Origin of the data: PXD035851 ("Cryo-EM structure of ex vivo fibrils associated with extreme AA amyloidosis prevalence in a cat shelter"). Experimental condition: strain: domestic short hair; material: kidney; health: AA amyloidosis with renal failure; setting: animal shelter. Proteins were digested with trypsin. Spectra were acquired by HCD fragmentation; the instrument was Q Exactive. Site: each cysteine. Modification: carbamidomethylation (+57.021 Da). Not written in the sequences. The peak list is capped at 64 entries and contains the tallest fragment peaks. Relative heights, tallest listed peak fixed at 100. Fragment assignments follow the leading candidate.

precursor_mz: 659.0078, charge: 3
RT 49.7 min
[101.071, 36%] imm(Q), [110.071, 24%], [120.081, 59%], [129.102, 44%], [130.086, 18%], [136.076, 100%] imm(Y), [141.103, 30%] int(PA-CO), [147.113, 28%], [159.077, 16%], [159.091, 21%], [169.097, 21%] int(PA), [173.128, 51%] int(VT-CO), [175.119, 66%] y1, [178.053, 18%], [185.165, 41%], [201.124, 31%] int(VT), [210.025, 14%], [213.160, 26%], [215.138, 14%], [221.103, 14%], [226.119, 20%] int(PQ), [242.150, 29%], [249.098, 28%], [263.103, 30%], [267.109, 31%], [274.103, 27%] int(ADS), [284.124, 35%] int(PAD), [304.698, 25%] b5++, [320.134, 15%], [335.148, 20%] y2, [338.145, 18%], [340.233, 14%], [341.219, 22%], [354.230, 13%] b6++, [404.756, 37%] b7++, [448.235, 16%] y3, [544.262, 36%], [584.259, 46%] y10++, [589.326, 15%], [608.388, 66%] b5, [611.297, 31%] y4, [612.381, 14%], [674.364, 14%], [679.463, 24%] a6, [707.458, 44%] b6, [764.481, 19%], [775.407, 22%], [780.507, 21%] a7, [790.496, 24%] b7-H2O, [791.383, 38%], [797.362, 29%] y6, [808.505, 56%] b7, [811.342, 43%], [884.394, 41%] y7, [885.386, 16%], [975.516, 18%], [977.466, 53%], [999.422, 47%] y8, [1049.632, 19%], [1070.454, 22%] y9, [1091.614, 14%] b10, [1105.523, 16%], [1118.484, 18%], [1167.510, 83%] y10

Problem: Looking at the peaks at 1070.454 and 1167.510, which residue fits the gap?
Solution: Between the peaks lies a gap of 97.056, matching proline (P), for which the residue mass is 97.053.

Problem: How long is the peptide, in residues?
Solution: 17 amino acid residues.

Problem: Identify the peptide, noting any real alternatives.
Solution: LRLPQVTPADSGEYICR [almost certain, 99%]

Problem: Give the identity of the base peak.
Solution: The signal at m/z 136.076 is annotated imm(Y): the immonium ion of tyrosine.

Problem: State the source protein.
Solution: Heparan sulfate proteoglycan 2 (HSPG2, A0ABI8AJX6), residues 2516 to 2532.

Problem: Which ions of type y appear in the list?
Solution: y1, y2, y3, y4, y6, y7, y8, y9 and y10.

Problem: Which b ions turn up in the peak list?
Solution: b5, b6, b7 and b10.